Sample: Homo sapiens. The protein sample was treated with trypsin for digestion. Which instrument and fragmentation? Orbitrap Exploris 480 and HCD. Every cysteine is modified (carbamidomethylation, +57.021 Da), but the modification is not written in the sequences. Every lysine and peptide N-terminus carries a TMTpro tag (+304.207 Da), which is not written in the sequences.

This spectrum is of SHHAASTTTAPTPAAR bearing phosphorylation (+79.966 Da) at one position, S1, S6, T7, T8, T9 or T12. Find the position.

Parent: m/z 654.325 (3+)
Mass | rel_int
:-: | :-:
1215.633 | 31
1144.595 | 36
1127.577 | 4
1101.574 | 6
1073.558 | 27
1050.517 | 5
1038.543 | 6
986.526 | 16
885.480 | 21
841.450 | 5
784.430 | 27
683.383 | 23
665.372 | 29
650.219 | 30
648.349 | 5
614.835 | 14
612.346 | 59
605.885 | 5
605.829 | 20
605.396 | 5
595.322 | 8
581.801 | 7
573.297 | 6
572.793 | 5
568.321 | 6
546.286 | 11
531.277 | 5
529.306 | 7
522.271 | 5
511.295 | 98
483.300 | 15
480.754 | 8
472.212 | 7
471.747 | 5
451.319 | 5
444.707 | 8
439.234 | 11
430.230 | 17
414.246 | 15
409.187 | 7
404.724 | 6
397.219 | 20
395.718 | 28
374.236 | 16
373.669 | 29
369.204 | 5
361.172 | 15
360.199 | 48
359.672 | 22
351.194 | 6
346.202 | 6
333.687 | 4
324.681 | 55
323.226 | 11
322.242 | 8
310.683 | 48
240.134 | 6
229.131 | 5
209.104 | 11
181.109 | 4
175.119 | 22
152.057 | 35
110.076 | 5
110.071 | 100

The observation of b3^2+ at 373.669, y12 at 1144.595 and y13 at 1215.633 is consistent with S1 and inconsistent with S6. The ions b3^2+ at 373.669, y12 at 1144.595 and y13 at 1215.633 fit S1 and not T7. Ion(s) b3^2+ at 373.669, y12 at 1144.595 and y13 at 1215.633: match for S1, no match for T8. The modification sits at S1, so the peptide is S(+79.97)HHAASTTTAPTPAAR.

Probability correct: 99%
Fragment annotation: immonium H at 110.071, y1 at 175.119, internal HA-CO at 181.109, internal HA at 209.104, y2-NH3 at 229.131, internal PAA at 240.134, b3-H3PO4^2+ at 324.681, b4-H3PO4^2+ at 360.199, internal ASTT at 361.172, b3^2+ at 373.669, b5-H3PO4^2+ at 395.718, y4-NH3 at 397.219, b4^2+ at 409.187, y4 at 414.246, b6-H3PO4^2+ at 439.234, b5^2+ at 444.707, b1 at 472.212, b2-H3PO4 at 511.295, y6-NH3 at 595.322, y6 at 612.346, b3-H3PO4 at 648.349, y7-H2O at 665.372, y7 at 683.383, y8 at 784.430, y9 at 885.480, y10 at 986.526, y11 at 1073.558, y12-NH3 at 1127.577, y12 at 1144.595, y13 at 1215.633